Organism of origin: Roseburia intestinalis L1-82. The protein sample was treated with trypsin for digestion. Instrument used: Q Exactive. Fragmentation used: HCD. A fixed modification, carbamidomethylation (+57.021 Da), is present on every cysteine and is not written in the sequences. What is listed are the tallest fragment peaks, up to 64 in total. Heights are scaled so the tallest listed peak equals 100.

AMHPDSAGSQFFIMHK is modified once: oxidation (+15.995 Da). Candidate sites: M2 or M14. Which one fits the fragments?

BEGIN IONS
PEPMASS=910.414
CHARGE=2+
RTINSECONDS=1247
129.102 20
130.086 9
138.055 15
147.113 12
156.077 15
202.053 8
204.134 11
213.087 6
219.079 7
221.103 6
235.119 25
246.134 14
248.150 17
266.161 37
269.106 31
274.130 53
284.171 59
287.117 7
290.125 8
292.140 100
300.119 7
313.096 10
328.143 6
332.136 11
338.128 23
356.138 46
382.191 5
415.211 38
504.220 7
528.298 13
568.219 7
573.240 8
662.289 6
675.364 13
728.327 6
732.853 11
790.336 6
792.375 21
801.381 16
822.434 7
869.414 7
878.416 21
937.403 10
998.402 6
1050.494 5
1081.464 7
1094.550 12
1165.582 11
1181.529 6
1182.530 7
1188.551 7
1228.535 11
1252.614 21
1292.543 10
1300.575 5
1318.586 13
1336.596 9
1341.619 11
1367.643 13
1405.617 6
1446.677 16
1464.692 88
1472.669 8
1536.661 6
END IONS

The site is M2, that is, AM[Oxidation]HPDSAGSQFFIMHK. Modification at M2 explains b3 at 356.138, y3 at 415.211 and y13 at 1464.692; modification at M14 does not.

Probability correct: 0.99
Peaks accounted for: y1 147.11, y2 284.17, y3 415.21, y4 528.30, y5 675.36, y6 822.43, y9 1094.55, y10 1165.58, y11 1252.61, y12 1367.64, y13 1464.69, y13++ 732.85, y14++ 801.38, b2 219.08, b3 356.14, b5 568.22, b10 998.40, b11++ 573.24, b12 1292.54, b13 1405.62, b14 1536.66, y1-H2O 129.10, y1-NH3 130.09, y2-H2O 266.16, y13-H2O 1446.68, y14-H2O++ 792.38, b3-CH4SO 292.14, b3-H2O 338.13, b5-CH4SO 504.22, b7-CH4SO 662.29, b11-CH4SO 1081.46, b12-CH4SO 1228.54, b13-CH4SO 1341.62, b14-CH4SO 1472.67, a3 328.14, p-CH4SO++ 878.42, PD internal 213.09, HP internal 235.12, MH internal 269.11, PDS internal 300.12, IMH internal 382.19